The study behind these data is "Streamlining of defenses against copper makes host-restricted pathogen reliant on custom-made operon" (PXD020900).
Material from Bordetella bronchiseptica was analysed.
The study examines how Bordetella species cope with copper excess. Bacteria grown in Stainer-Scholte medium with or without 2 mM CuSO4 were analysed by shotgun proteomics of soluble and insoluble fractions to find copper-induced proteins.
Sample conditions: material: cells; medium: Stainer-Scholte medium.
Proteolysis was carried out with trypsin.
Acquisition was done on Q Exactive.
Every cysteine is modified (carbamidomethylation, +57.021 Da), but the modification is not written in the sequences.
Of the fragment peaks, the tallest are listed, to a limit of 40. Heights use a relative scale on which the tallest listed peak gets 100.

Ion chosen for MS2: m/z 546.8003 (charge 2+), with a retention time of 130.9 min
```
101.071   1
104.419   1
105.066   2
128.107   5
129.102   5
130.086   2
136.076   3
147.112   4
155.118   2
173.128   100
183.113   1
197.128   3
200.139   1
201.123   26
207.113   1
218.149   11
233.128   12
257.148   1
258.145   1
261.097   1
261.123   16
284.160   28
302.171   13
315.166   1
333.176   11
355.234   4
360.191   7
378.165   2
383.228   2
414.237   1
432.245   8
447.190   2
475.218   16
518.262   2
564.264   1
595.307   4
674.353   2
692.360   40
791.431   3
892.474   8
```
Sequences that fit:
1. SITVPYVDAK, probability 99%
Modified residues: none | Protein match: Dihydrolipoyl dehydrogenase (lpdA_2, A0ABR4RDU7) | Species: Bordetella bronchiseptica | Observed mass: 1091.586 Da
Ions assigned:
y1 147.112
y2 218.149
y3 333.176
y4 432.245
y5 595.307
y6 692.360
y7 791.431
y8 892.474
b2 201.123
b3 302.171
y1-H2O 129.102
y1-NH3 130.086
y2-H2O 200.139
y3-H2O 315.166
y4-H2O 414.237
y6-H2O 674.353
b2-H2O 183.113
b3-H2O 284.160
b4-H2O 383.228
a2 173.128
VP internal 197.128
PY-CO internal 233.128
PY internal 261.123
VPY internal 360.191
YVD internal 378.165
PYVD internal 475.218
imm Y 136.076